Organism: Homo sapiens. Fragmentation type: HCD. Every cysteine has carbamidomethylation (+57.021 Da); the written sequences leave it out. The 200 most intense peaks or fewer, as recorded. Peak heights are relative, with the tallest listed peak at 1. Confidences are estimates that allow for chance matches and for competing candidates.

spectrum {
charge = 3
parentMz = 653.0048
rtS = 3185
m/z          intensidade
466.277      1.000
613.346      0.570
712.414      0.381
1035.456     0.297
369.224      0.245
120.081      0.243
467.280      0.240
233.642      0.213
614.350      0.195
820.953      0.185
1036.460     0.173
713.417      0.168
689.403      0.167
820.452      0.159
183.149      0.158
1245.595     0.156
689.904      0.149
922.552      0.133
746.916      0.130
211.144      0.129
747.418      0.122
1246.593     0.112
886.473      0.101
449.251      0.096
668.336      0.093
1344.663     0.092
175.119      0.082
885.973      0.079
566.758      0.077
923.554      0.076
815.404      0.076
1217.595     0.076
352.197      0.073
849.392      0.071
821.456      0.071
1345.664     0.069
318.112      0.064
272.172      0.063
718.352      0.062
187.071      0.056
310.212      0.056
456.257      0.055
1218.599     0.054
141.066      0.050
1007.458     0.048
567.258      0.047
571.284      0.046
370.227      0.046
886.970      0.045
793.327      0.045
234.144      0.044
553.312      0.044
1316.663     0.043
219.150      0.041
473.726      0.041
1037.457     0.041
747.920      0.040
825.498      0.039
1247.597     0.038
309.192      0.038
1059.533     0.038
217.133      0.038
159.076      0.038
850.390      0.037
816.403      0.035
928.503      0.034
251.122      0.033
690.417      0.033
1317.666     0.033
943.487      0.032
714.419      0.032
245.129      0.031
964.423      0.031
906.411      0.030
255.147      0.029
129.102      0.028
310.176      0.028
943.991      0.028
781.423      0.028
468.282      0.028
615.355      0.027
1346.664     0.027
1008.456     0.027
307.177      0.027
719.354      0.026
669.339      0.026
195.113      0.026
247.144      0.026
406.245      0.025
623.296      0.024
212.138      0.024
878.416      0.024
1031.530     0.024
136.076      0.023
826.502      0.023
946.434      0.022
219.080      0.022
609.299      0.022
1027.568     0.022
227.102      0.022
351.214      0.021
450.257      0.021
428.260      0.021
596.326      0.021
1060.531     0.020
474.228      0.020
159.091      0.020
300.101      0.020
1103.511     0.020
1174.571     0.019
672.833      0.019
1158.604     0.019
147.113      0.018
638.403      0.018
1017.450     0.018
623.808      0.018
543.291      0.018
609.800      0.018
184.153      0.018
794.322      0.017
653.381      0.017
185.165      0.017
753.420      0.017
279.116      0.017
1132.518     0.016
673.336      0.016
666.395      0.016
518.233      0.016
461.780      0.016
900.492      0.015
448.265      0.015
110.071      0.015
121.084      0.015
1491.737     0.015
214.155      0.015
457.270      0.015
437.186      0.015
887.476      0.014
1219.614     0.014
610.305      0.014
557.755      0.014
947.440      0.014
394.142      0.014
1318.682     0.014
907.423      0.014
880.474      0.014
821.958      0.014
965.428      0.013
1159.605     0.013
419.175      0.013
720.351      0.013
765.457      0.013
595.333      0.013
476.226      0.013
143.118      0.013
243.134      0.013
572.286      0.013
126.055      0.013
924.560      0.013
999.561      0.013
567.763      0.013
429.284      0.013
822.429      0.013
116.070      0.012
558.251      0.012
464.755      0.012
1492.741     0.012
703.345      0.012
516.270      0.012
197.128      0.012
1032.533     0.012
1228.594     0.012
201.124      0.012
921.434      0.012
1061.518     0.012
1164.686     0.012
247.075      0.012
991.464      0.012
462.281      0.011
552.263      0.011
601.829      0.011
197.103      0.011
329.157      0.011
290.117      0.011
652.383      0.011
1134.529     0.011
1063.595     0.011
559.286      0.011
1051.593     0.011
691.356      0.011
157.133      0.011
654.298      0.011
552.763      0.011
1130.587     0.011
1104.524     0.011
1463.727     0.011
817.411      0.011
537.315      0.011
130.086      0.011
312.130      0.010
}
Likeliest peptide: ADMFDGRLEPIVFPPPR (confidence 99%)
Mods: none | Chemical formula: C90H137N23O24S | Precursor mass error: -0.1 ppm | Backbone bonds with an ion: 15 of 16 | Protein match: Testis-specific Y-encoded-like protein 6 (TSPYL6, Q8N831) | Position in protein: 37-53 | Organism: Homo sapiens | Order taken from the database: G6-R7
Assignments:
y1	175.119
y2	272.172
y3	369.224
y4	466.277
y4++	233.642
y5	613.346
y5++	307.177
y6	712.414
y7	825.498
y8	922.552
y8++	461.780
y9	1051.593
y10	1164.686
y12++	689.403
y13++	746.916
y14++	820.452
y15++	885.973
y16++	943.487
b2	187.071
b3	318.112
b7	793.327
b8	906.411
b9	1035.456
b9++	518.233
b10	1132.518
b10++	566.758
b11	1245.595
b11++	623.296
b12	1344.663
b12++	672.833
b13	1491.737
y2-NH3	255.147
y3-H2O	351.214
y3-NH3	352.197
y4-H2O	448.265
y4-NH3	449.251
b3-H2O	300.101
b9-H2O	1017.450
b10-H2O++	557.755
a2	159.076
a3	290.117
a8	878.416
a9	1007.458
a11	1217.595
a12	1316.663
a13	1463.727
int. PI-CO	183.149
int. PP	195.113
int. PI	211.144
int. FP-CO	217.133
int. DM-CO	219.080
int. VF-CO	219.150
int. EP	227.102
int. LE	243.134
int. FP	245.129
int. DM	247.075
int. VF	247.144
int. MF-CO	251.122
int. MF	279.116
int. PIV	310.212
int. DGR	329.157
int. DMF	394.142
int. GRLE	456.257
int. FDGR	476.226
imm(F)	120.081
imm(F) isotope	121.084
int. PI-CO isotope	184.153
y4++ isotope	234.144
y3 isotope	370.227
y4-NH3 isotope	450.257
y8++ isotope	462.281
y4 isotope	467.280
y4 2nd isotope	468.282
b10-H2O++ isotope	558.251
b10++ isotope	567.258
b10++ 2nd isotope	567.763
y5 isotope	614.350
y5 2nd isotope	615.355
b12++ isotope	673.336
y12++ isotope	689.904
y6 isotope	713.417
y6 2nd isotope	714.419
y13++ isotope	747.418
y13++ 2nd isotope	747.920
y14++ isotope	820.953
y14++ 2nd isotope	821.456
y14++ 3rd isotope	821.958
y7 isotope	826.502
y15++ isotope	886.473
y15++ 2nd isotope	886.970
y15++ 3rd isotope	887.476
y8 isotope	923.554
y8 2nd isotope	924.560
y16++ isotope	943.991
a9 isotope	1008.456
b9 isotope	1036.460
b9 2nd isotope	1037.457
a11 isotope	1218.599
b11 isotope	1246.593
b11 2nd isotope	1247.597
a12 isotope	1317.666
b12 isotope	1345.664
b12 2nd isotope	1346.664
b13 isotope	1492.741